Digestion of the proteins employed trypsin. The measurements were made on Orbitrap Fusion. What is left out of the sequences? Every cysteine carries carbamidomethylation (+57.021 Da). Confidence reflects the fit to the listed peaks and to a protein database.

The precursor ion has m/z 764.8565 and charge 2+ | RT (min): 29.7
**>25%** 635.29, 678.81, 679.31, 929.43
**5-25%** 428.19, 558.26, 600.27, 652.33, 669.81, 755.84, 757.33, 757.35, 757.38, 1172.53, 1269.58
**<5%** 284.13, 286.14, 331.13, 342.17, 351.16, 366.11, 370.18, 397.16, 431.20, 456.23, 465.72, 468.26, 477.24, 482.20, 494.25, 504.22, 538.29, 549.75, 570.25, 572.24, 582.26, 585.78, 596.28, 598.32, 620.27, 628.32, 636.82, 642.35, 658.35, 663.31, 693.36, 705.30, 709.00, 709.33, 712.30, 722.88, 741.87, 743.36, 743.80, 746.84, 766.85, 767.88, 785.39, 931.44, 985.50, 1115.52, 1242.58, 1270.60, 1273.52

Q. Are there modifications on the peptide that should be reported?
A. Modifications to report: none.

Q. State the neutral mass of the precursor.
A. It comes to 1527.698 Da, via (m/z − 1.00728) × 2.

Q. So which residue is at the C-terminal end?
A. Lysine, written K.

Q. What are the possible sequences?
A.
- TASPGWYNSAAFEK (confidence 99%)

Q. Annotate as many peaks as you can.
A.
- y4-NH3, 477.24
- y4, 494.25
- int. PGWY, 504.22
- y9-NH3²⁺, 549.75
- y9²⁺, 558.26
- b6-H2O, 582.26
- b6, 600.27
- y11²⁺, 635.29
- y6, 652.33
- y12-H2O²⁺, 669.81
- y12²⁺, 678.81
- y12²⁺ M+1, 679.31
- precursor-H2O²⁺, 755.84
- y8, 929.43
- y9, 1115.52
- y10, 1172.53
- y11, 1269.58

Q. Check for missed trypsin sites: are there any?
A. None present.

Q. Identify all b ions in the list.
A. b6.

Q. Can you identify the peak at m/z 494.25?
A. m/z 494.25 = y4; the last 4 residues (AFEK), charge 1+.